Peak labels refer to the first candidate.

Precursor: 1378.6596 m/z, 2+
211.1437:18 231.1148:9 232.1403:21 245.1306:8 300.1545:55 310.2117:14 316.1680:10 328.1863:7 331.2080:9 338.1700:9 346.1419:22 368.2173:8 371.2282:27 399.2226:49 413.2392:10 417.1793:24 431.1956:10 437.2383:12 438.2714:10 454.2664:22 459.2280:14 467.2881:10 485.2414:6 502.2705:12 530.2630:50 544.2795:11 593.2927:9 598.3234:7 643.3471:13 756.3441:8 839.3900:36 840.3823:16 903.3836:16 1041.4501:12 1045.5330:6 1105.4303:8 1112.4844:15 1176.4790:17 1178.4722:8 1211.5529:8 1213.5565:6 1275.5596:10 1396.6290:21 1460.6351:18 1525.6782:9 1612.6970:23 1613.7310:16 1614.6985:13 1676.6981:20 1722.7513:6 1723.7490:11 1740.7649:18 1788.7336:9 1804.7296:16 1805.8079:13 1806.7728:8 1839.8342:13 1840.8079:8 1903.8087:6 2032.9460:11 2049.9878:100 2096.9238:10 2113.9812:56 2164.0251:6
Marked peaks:
232.1403 → y_2
331.2080 → y_3
593.2927 → y_5
756.3441 → y_6
903.3836 → y_7
1105.4303 → y_9
1176.4790 → y_10
1275.5596 → y_11
1460.6351 → y_13
1676.6981 → y_15
1903.8087 → y_17
2113.9812 → y_19
300.1545 → b_3
399.2226 → b_4
530.2630 → b_5
643.3471 → b_6
2164.0251 → b_20
839.3900 → y_7-CH4SO
1041.4501 → y_9-CH4SO
1112.4844 → y_10-CH4SO
1211.5529 → y_11-CH4SO
1396.6290 → y_13-CH4SO
1525.6782 → y_14-CH4SO
1612.6970 → y_15-CH4SO
1740.7649 → y_16-CH4SO
1839.8342 → y_17-CH4SO
2096.9238 → y_19-NH3
371.2282 → a_4
502.2705 → a_5
310.2117 → int. PLV
328.1863 → int. LDV
346.1419 → int. DVM
438.2714 → int. PLVQ
459.2280 → int. LDVM
Peptide: ALDVMIPLVQSEGQVASDM[+15.9949]YC[+45.9877]LVGR [fairly high]
Protein: mitogen-activated protein kinase kinase kinase (MAP3K5, A0A8C0M897)
Protein positions: 363-387
Species: Canis lupus
Measured neutral mass: 2755.305 Da

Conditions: Organism of origin: Canis lupus familiaris. Sample details: strain: MDCK; material: cells; genotype: FLAG-tagged ASK1 stable expression with tetracycline-inducible Scrib shRNA; extract: biotin switch, anti-FLAG immunoprecipitation of ASK1, trypsin digest. The proteins had been digested by trypsin. Which instrument? Q Exactive.